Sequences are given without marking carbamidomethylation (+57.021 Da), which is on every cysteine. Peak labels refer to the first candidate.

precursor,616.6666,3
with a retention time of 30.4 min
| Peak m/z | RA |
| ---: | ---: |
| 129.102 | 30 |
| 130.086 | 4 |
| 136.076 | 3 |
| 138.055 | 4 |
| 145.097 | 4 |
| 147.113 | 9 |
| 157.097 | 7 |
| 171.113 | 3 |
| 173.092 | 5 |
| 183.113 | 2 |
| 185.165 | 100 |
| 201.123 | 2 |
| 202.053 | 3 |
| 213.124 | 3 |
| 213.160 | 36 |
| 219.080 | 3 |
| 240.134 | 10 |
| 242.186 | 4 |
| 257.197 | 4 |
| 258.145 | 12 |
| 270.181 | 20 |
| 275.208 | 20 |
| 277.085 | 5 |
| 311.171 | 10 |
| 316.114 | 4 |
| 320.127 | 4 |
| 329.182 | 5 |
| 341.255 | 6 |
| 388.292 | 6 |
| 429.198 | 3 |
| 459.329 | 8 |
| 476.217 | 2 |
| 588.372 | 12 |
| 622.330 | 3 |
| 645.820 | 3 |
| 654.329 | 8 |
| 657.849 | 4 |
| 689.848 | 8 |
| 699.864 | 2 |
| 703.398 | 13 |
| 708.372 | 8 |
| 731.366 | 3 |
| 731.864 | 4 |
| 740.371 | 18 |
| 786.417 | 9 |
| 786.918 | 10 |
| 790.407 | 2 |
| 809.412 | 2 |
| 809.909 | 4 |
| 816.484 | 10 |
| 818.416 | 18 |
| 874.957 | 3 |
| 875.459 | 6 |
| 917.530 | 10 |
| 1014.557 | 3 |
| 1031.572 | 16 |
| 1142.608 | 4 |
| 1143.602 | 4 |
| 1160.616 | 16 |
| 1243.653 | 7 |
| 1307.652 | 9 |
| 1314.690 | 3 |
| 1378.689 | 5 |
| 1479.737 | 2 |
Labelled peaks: 147.11 = y1, 275.21 = y2, 388.29 = y3, 459.33 = y4, 588.37 = y5, 703.40 = y6, 816.48 = y7, 917.53 = y8, 1031.57 = y9, 1160.62 = y10, 1307.65 = y11, 654.33 = y11 2+, 1378.69 = y12, 689.85 = y12 2+, 1479.74 = y13, 740.37 = y13 2+, 818.42 = y15 2+, 874.96 = y16 2+, 213.16 = b2, 270.18 = b3, 129.10 = y1-H2O, 130.09 = y1-NH3, 257.20 = y2-H2O, 1142.61 = y10-H2O, 1243.65 = y11-CH4SO, 622.33 = y11-CH4SO 2+, 645.82 = y11-NH3 2+, 1314.69 = y12-CH4SO, 657.85 = y12-CH4SO 2+, 708.37 = y13-CH4SO 2+, 731.37 = y13-H2O 2+, 731.86 = y13-NH3 2+, 786.42 = y15-CH4SO 2+, 809.41 = y15-H2O 2+, 809.91 = y15-NH3 2+, 185.17 = a2, 242.19 = a3, 145.10 = internal-TA-CO, 157.10 = internal-GV, 171.11 = internal-LG, 173.09 = internal-TA, 183.11 = internal-VT-H2O, 201.12 = internal-VT, 219.08 = internal-AM(ox), 240.13 = internal-GVT-H2O, 258.15 = internal-GVT, 277.09 = internal-M(ox)E, 311.17 = internal-NTL-H2O, 316.11 = internal-DEA, 320.13 = internal-TAM(ox), 329.18 = internal-NTL, 429.20 = internal-LDEA, 786.92 = y15-CH4SO 2+ isotope, 875.46 = y16 2+ isotope, 1143.60 = y10-H2O isotope
Interpretation: VLGVTAM(ox)ENTLDEAIKK - secure
Modifications: oxidation on M7 | Molecular formula: C79H138N20O28S | Error: +3.8 ppm | Backbone bonds with an ion: 16 of 16 | Protein: Phosphoribosylamine--glycine ligase (purD, A3DEU8) | Location: 381-397 | Taxon: Acetivibrio thermocellus | Neutral mass: 1846.978 Da | Order not fixed by the main ion series: none

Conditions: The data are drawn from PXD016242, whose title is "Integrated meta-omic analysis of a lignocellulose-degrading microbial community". Conditions of this sample: organism: SEM1b microbial consortium (Ruminiclostridium thermocellum, Coprothermobacter proteolyticus, Methanothermobacter thermautotrophicus and others); material: cells from culture; medium: spruce cellulose medium; time: 23 h. Peptides were produced with trypsin as the protease. Fragmentation was carried out by HCD, with Q Exactive as the instrument.